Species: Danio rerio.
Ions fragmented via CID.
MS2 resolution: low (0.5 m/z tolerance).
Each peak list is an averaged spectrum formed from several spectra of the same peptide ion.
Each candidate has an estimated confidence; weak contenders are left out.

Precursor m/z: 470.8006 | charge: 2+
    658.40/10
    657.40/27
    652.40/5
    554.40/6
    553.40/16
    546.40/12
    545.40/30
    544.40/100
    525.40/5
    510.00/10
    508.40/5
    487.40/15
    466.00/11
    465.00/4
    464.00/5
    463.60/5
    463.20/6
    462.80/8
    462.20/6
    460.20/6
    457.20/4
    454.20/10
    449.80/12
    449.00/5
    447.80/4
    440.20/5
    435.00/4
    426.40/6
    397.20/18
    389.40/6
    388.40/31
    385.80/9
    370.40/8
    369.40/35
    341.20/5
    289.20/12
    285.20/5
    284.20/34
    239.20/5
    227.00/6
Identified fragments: 289.20 y2 +NR | 388.40 y3 +V | 487.40 y4 +V | 544.40 y5 +G | 657.40 y6 +I | 385.80 y7²⁺ +L | 284.20 b3 +LGL | 397.20 b4 +I | 454.20 b5 +G | 553.40 b6 +V | 652.40 b7 +V | 389.40 y3 isotope | 545.40 y5 isotope | 554.40 b6 isotope | 658.40 y6 isotope
Putative IDs:
1. LGLIGVVNR	very strong
PTMs: none | Molecular formula: C42H77N13O11 | Theoretical neutral mass: 939.5866 Da | Cleavages seen: 6 of 8 | Taxon: Danio rerio